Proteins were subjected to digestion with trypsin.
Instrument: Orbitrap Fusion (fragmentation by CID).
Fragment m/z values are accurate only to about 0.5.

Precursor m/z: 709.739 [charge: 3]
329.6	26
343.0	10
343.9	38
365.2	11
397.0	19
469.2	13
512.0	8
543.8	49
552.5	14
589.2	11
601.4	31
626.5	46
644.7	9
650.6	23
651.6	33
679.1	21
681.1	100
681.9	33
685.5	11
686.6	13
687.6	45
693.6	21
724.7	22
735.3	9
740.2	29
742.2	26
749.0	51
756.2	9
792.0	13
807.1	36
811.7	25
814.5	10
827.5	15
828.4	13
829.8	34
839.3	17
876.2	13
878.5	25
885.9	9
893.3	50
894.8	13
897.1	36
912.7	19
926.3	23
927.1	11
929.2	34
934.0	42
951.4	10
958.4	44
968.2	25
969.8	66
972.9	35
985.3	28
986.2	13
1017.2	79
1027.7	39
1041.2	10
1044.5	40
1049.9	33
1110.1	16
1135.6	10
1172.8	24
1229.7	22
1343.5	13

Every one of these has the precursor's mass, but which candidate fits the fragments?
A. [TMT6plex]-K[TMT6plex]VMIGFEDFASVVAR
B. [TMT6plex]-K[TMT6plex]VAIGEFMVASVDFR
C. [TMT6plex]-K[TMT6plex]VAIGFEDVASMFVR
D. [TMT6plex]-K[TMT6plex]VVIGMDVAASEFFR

Pick D, [TMT6plex]-K[TMT6plex]VVIGMDVAASEFFR.

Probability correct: 99%
Labelled peaks: 343.9 b2++, 469.2 y3, 512.0 y9-H2O++, 543.8 b6++, 601.4 b7++, 685.5 y5, 686.6 b9++ or b2, 756.2 y6, 827.5 y7, 829.8 b12++, 926.3 y8, 968.2 b14-H2O++, 1229.7 y11